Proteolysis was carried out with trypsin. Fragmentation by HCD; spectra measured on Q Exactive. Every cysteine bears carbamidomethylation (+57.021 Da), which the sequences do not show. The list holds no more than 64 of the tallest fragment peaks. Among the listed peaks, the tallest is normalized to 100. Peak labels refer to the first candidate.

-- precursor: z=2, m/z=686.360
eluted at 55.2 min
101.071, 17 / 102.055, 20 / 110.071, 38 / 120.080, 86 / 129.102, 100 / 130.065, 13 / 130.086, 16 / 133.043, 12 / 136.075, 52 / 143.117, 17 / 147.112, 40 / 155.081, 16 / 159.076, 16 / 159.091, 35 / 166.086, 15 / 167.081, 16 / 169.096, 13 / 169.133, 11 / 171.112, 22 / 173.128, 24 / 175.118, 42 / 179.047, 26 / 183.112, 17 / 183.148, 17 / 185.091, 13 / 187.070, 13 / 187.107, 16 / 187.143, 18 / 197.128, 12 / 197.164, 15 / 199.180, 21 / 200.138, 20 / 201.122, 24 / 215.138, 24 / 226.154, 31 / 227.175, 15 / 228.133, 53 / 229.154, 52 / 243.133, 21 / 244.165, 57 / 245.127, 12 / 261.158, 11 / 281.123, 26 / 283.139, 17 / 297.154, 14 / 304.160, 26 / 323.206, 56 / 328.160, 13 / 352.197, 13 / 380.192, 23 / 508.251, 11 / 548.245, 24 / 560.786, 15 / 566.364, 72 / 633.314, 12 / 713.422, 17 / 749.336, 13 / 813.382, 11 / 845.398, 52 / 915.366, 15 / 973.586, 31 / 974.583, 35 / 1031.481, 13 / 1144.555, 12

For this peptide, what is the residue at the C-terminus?
Arginine (R)

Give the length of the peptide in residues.
12 residues in total.

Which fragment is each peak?
* 102.055 = imm(E)
* 175.118 = y1
* 200.138 = a2
* 228.133 = b2
* 304.160 = y2
* 323.206 = b3-H2O
* 633.314 = y5
* 845.398 = y7

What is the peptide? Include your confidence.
{"INLSVPDTIDER": 0.99}

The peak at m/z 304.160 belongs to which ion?
The signal at m/z 304.160 corresponds to y2, namely the last 2 residues (ER), charge 1+.

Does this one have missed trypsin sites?
Missed cleavages: none.

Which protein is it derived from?
Plastin-2 (LCP1, P13796), residues 167 to 178 (not unique: other genes encoding it, 1).

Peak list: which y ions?
y1, y2, y5 and y7.